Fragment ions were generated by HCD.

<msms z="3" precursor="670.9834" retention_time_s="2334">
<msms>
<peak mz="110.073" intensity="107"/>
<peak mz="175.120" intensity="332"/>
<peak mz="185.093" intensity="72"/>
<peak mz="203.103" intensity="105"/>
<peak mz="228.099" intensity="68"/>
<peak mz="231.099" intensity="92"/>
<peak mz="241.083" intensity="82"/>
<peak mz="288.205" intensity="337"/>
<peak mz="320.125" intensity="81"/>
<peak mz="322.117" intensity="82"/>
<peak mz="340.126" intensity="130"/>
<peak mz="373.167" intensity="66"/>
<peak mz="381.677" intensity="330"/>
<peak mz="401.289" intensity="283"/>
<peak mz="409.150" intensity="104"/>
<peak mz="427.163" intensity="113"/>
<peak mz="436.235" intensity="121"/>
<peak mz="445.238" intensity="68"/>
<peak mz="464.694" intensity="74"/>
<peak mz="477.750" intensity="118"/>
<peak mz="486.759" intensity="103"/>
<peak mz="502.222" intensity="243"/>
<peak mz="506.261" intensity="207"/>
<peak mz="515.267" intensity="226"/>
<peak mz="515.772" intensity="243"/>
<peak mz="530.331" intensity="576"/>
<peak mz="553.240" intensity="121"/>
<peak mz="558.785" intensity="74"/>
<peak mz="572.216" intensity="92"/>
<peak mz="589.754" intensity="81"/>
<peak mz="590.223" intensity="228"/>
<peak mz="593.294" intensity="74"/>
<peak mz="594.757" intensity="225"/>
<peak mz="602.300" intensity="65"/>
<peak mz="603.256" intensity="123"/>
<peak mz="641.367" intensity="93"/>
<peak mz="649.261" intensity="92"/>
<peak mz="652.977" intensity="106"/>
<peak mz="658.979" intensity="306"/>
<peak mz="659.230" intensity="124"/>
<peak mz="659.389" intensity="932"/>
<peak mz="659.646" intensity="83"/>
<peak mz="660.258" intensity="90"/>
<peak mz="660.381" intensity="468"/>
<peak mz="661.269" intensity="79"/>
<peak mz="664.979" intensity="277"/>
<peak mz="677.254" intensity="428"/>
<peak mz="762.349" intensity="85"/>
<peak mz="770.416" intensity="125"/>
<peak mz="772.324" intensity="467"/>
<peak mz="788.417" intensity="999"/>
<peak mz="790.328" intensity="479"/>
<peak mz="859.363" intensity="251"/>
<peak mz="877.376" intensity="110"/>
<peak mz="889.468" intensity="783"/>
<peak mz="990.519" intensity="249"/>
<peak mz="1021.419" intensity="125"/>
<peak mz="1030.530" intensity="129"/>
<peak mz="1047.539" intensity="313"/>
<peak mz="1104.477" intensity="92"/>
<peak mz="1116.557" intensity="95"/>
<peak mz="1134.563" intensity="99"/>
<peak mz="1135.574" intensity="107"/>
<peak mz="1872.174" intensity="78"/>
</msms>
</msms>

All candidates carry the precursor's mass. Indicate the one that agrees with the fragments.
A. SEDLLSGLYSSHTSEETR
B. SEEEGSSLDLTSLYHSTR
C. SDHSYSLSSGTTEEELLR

Select C (SDHSYSLSSGTTEEELLR). b and y ions with a match: 1 for A, 1 for B and 17 for C.

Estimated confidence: secure
Annotated peaks:
m/z 788.417: y6
m/z 889.468: y7
m/z 530.331: y4
m/z 790.328: b7
m/z 772.324: b7-H2O
m/z 677.254: b6
m/z 288.205: y2
m/z 175.120: y1
m/z 1047.539: y9
m/z 401.289: y3
m/z 664.979: p-H2O+++
m/z 859.363: b8-H2O
m/z 990.519: y8
m/z 515.772: y9-H2O++ isotope
m/z 590.223: b5
m/z 515.267: y9-H2O++
m/z 340.126: b3
m/z 770.416: y6-H2O
m/z 1021.419: b10
m/z 603.256: b12-H2O++
m/z 436.235: y7-H2O++
m/z 427.163: b4
m/z 877.376: b8
m/z 1135.574: y10 isotope
m/z 110.073: H immonium
m/z 203.103: internal-TT
m/z 409.150: b4-H2O
m/z 486.759: y8-H2O++
m/z 1134.563: y10
m/z 1116.557: y10-H2O
m/z 641.367: y5-H2O
m/z 649.261: a6
m/z 1104.477: b11-H2O
m/z 231.099: internal-TE
m/z 572.216: b5-H2O
m/z 762.349: a7
m/z 322.117: b3-H2O
m/z 558.785: y10-H2O++
m/z 185.093: internal-TT-H2O
m/z 445.238: y7++
m/z 602.300: y11-H2O++